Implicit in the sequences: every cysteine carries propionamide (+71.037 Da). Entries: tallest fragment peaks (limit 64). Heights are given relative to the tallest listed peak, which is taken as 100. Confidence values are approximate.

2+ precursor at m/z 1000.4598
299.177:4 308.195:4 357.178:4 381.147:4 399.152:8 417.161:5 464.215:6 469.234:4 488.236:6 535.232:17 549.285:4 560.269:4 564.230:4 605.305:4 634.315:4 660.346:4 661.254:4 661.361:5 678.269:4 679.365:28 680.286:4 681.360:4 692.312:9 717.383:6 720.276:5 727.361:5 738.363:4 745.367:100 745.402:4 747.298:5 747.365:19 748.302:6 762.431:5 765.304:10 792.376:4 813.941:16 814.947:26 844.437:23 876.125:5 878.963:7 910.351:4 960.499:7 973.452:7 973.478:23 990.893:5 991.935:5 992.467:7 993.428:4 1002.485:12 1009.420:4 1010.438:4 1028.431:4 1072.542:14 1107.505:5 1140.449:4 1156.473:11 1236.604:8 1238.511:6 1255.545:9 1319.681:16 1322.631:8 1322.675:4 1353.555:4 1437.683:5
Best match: EDTAFNSYVEVPIGCER (almost certain)
Formula: C86H130N22O31S
Monoisotopic mass: 1998.8993 Da
Precursor mass error: +2.9 ppm
Intensity explained: 49%
Bonds covered: 9 of 16
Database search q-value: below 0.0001
From protein: Plexin-A4 (PLXNA4, Q9HCM2)
Residues: 286-302
Species: Homo sapiens
Precursor neutral mass: 1998.905 Da
Order not fixed by the main ion series: E1-A4, P12-I13, G14-R17
Assignments:
535.232	y(4)
745.367	y(6)
844.437	y(7)
973.478	y(8)
1072.542	y(9)
1322.631	y(11)
792.376	y(13)^2+
417.161	b(4)
564.230	b(5)
678.269	b(6)
765.304	b(7)
1156.473	b(10)
1255.545	b(11)
727.361	y(6)-H2O
399.152	b(4)-H2O
661.254	b(6)-NH3
747.298	b(7)-H2O
910.351	b(8)-H2O
1009.420	b(9)-H2O
1238.511	b(11)-NH3
991.935	precursor-NH3^2+
464.215	int. NSYV

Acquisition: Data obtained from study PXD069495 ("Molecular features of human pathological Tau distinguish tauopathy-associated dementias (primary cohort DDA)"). Organism(s): Homo sapiens. The sample: material: cerebral cortex; clinical group: Alzheimer disease; extract: sarkosyl-insoluble fraction. The digest was prepared with trypsin. Data acquired on timsTOF Pro.